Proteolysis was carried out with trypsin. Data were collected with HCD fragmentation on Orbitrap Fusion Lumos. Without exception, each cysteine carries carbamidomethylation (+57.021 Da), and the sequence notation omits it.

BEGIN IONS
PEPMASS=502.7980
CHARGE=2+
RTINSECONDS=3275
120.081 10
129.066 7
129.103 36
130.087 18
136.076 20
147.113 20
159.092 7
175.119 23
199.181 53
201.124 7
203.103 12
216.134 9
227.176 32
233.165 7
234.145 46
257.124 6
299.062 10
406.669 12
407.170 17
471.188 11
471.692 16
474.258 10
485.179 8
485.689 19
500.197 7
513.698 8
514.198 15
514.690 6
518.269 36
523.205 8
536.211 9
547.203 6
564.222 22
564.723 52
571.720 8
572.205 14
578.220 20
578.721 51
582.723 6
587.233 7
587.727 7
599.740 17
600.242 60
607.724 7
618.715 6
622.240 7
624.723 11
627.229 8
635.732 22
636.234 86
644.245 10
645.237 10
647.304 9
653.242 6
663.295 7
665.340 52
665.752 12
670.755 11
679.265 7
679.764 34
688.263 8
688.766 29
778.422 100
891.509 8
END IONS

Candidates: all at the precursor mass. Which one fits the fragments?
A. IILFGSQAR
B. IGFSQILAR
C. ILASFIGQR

Pick A, IILFGSQAR. Matched b and y ion counts: 6 for A, 2 for B and 4 for C.

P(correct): 99%
Interpreted peaks: 778.422 y7, 199.181 a2, 665.340 y6, 518.269 y5, 227.176 b2, 175.119 y1, 120.081 immonium F, 891.509 y8